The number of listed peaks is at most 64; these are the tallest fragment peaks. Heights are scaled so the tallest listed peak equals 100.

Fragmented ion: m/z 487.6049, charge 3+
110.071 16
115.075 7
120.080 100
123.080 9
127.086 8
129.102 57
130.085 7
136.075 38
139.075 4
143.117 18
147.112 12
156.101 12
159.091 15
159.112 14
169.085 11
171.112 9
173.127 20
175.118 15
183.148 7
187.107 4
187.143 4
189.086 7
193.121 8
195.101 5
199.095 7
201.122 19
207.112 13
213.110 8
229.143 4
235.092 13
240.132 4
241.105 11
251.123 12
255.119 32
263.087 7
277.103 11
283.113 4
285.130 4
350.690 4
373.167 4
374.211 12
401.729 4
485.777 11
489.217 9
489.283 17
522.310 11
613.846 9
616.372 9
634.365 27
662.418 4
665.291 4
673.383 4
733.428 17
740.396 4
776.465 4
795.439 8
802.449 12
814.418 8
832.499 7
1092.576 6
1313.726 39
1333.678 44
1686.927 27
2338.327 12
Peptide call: FSGK(lac)HVVFIAQR
Estimated probability: 0.70
Measured neutral mass: 1459.793 Da
Assigned peaks: 110.071 imm. H, 120.080 imm. F, 175.118 y1, 207.112 a2, 374.211 y3, 613.846 y10++, 634.365 y5, 733.428 y6, 832.499 y7, 1313.726 y11

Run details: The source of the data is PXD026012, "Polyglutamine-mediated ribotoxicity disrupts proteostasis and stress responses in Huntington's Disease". Organisms in this study: Homo sapiens and Mus musculus. Polysome or detergent-resistant aggregate proteins precipitated with methanol-chloroform, reduced, alkylated and trypsin digested in urea. Peptides were separated by nanoLC on a C18 EASY-Spray column and analysed by data-dependent MS/MS on a Q Exactive Plus or Orbitrap Elite. Conditions of this sample: method: HCD, Orbitrap MS/MS peak list (MaxQuant). Enzyme used for proteolysis: trypsin. These are deconvoluted peaks, so an ion of higher charge, the precursor included, can appear at its 1+ m/z.